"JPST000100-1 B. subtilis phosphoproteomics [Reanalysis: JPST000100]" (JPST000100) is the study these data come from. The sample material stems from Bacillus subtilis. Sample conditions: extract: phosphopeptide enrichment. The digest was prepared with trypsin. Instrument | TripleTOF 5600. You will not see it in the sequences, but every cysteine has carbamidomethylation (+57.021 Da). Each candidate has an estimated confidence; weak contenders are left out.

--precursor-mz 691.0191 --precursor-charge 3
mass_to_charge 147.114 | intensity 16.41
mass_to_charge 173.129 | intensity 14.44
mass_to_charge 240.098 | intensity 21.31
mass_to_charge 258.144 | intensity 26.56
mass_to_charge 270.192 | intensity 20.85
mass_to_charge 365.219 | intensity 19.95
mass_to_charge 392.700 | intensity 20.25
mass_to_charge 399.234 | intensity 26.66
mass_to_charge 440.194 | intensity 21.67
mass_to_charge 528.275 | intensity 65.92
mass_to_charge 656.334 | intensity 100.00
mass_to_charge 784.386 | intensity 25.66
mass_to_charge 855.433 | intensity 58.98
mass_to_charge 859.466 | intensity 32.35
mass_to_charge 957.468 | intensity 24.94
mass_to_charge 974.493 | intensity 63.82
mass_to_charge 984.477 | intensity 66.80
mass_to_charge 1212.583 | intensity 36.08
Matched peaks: 147.114 is y1, 859.466 is y7, 974.493 is y8, 270.192 is b2, 399.234 is b3, 528.275 is b4, 656.334 is b5, 784.386 is b6, 392.700 is b6(2+), 855.433 is b7, 984.477 is b8, 1212.583 is b10, 258.144 is y2-NH3, 957.468 is y8-NH3
What it could be:
1) RIEEQQAELDEIRGEQK	0.99
PTMs: none
Chemical formula: C85H143N27O33
Theoretical neutral mass: 2070.0342 Da
Explained intensity: 88%
Bonds covered: 10 of 16
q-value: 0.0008
Organism: Bacillus subtilis
Neutral mass: 2070.035 Da
Residues the ladder does not order: R1-I2, E11-Q16